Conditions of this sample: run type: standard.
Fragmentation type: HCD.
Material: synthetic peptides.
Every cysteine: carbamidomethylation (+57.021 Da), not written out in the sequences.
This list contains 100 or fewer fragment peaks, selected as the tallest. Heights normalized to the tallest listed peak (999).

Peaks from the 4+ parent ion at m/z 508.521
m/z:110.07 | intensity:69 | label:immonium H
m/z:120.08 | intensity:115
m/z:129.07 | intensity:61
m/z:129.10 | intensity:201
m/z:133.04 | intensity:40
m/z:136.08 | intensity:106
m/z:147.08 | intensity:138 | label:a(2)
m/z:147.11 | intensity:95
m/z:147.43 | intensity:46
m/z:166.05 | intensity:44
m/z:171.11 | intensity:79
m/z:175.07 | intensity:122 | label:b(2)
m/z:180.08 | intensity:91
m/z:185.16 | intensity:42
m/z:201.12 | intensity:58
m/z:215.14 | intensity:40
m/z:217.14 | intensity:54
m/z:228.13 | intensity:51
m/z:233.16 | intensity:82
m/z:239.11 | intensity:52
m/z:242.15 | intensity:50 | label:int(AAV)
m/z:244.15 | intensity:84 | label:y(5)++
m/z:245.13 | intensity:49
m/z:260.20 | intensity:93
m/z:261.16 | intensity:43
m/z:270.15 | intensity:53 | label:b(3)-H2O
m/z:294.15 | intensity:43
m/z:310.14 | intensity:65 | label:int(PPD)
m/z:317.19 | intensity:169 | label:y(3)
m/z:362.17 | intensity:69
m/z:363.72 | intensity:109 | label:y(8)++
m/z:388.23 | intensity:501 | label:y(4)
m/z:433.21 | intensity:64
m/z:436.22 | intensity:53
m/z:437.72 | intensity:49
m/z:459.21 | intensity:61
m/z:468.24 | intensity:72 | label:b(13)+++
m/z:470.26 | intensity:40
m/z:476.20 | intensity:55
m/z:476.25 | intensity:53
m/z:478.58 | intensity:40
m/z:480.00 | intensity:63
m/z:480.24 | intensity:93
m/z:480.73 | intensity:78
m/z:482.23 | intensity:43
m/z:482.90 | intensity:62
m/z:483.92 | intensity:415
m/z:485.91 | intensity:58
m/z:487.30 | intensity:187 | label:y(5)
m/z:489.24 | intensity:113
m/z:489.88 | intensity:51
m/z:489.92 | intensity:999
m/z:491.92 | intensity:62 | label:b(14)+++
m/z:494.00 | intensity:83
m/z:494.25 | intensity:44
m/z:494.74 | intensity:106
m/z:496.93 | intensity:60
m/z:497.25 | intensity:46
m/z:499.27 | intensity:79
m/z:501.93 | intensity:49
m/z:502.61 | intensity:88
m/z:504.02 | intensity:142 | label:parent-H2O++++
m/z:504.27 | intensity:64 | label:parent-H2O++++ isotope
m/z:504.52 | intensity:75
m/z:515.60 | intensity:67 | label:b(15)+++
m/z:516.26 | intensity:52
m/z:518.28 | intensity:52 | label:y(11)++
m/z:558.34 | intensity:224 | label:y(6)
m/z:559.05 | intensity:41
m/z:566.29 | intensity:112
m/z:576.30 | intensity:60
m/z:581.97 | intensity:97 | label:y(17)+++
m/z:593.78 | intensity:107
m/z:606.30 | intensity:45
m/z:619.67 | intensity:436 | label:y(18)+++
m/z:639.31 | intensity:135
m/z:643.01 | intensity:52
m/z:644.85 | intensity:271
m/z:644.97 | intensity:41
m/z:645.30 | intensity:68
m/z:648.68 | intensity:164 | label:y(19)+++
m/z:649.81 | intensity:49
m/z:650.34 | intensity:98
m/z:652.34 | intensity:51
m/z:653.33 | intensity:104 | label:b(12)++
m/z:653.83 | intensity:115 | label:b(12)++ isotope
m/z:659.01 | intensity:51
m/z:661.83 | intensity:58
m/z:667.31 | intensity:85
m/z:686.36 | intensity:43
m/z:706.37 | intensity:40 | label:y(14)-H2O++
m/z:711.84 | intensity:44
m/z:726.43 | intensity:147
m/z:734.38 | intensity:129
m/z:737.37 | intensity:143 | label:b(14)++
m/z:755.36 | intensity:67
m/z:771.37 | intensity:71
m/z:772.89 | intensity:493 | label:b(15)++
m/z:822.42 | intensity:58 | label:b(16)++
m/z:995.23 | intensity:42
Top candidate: SSLQVSHEKPPDPAAVAAAR (very strong)
Calculated monoisotopic mass: 2030.0545 Da | Intensity explained: 37% | Bonds covered: 10 of 19 | Measured neutral mass: 2030.055 Da | Residues the ladder does not order: Q4-K9, P10-D12, A18-R20